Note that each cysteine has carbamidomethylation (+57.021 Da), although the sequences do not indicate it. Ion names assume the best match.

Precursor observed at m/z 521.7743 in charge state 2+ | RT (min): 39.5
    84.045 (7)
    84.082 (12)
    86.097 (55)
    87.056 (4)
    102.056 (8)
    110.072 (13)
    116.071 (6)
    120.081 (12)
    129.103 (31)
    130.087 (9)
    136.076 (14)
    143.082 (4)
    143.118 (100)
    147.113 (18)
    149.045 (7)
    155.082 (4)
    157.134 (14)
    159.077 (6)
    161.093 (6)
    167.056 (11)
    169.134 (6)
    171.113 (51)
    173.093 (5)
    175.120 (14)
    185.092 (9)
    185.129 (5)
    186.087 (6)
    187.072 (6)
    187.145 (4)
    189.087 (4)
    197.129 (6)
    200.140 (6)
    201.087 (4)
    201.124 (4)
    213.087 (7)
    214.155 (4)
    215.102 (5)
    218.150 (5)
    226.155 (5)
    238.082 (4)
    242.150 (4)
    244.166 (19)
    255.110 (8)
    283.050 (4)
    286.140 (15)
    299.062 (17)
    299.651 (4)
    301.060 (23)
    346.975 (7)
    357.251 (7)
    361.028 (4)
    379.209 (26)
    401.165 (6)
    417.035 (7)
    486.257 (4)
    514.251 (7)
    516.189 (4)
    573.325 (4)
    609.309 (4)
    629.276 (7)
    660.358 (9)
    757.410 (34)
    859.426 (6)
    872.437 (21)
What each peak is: 143.118 a2 | 86.097 imm(L/I) | 171.113 b2 | 757.410 y7 | 129.103 y1-H2O | 379.209 y7++ | 872.437 y8 | 244.166 y2 | 147.113 y1 | 286.140 b3 | 84.082 imm(K-NH3) | 660.358 y6 | 130.087 y1-NH3 | 185.092 int(PS) | 514.251 int(PSTDL) | 213.087 int(DP) | 357.251 y3 | 401.165 int(DPST) | 161.093 int(ST-CO) | 226.155 y2-H2O | 215.102 int(VD) | 189.087 int(ST) | 573.325 y5 | 486.257 y9++
First choice: AVDPSTDLPK (99%)
Calculated mass: 1041.5342 Da | Matched intensity: 62% | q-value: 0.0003 | Source protein: Splicing factor PWI domain-containing protein / RNA recognition motif (RRM)-containing protein (Esi_0136_0066, D7FJT5) | Measured neutral mass: 1041.534 Da | Residues whose order the peaks leave open: T6-D7

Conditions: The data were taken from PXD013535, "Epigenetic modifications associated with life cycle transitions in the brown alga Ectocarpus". The sample under study is from Ectocarpus siliculosus. Sample details: strain: Ec32; material: histones from isolated nuclei; extract: acid-extracted histones, SDS-PAGE gel band, protease digest. Peptides were produced with trypsin as the protease. These are HCD spectra acquired on Q Exactive HF-X.